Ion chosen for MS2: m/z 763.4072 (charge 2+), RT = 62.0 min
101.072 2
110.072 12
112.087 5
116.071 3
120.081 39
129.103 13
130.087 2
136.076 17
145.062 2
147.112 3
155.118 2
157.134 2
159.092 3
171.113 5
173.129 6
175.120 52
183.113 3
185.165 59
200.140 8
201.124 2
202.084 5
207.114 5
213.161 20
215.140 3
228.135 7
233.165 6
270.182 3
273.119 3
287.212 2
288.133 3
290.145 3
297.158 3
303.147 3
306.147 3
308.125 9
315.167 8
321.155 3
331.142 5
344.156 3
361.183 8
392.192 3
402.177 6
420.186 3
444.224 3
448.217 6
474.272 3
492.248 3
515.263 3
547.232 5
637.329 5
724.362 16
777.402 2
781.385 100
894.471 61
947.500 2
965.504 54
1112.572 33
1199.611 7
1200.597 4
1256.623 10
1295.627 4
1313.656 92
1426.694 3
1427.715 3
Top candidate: VLGGSFAIGSYIADR
Estimated confidence: 0.99
Mods: none
Theoretical neutral mass: 1524.7936 Da
Mass error: +4.1 ppm
Measured neutral mass: 1524.800 Da
Stretches of unproven order: V1-L2
Ion assignments: Imm-R-NH3 at 112.087, Imm-F at 120.081, Imm-Y at 136.076, internal GS at 145.062, internal LG at 171.113, y_1 at 175.120, a_2 at 185.165, internal GGS at 202.084, b_2 at 213.161, internal LGG at 228.135, b_3 at 270.182, y_2-NH3 at 273.119, internal SFA-H2O at 288.133, y_2 at 290.145, internal SFA at 306.147, internal GSY at 308.125, internal LGGS at 315.167, y_3-NH3 at 344.156, y_3 at 361.183, y_4 at 474.272, y_5 at 637.329, y_6 at 724.362, y_7 at 781.385, y_8 at 894.471, y_9-H2O at 947.500, y_9 at 965.504, y_10 at 1112.572, y_11 at 1199.611, y_12 at 1256.623, y_13-H2O at 1295.627, y_13 at 1313.656

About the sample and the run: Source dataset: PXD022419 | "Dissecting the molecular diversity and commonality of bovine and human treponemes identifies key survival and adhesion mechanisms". Conditions of this sample: material: cell pellet. Proteins were proteolysed with trypsin. Run on Q Exactive.